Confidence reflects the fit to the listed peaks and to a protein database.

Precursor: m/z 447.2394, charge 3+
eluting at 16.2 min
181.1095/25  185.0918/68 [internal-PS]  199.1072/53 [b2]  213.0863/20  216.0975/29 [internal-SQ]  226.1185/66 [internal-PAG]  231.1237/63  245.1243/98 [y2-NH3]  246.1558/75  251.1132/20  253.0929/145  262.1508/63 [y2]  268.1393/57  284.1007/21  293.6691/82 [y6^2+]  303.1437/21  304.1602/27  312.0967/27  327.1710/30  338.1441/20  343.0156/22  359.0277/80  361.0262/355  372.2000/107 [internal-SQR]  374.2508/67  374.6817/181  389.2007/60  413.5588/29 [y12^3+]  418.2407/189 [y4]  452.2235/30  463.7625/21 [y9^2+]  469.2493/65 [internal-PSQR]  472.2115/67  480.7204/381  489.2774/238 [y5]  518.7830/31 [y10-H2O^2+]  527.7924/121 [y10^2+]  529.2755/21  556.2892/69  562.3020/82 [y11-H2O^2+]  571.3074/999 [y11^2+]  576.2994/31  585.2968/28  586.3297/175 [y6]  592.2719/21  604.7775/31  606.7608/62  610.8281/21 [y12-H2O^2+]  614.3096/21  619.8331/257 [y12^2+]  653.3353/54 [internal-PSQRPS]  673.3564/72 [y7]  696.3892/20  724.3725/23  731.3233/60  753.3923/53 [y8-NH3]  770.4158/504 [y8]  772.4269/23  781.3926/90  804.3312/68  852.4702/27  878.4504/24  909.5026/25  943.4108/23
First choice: TPSQRPSPAGVSR - 0.99
Modified residues: none; Molecular formula: C55H94N20O19; Calculated mass: 1338.7004 Da; Mass error: -3.0 ppm; Share of listed intensity explained: 59%; Bonds covered: 10 of 12; Organism: Leishmania mexicana; Neutral mass: 1338.696 Da

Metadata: The sample material stems from Leishmania mexicana MHOM/GT/2001/U1103. Conditions of this sample: strain: MHOM/GT/2001/U1103 Cas9 T7; material: flagellar skeletons (axonemes) of promastigotes; genotype: parental (Cas9 T7); extract: detergent- and salt-insoluble flagellar skeleton fraction. Digestion enzyme: trypsin. Precursors were fragmented using HCD; instrument: Q Exactive.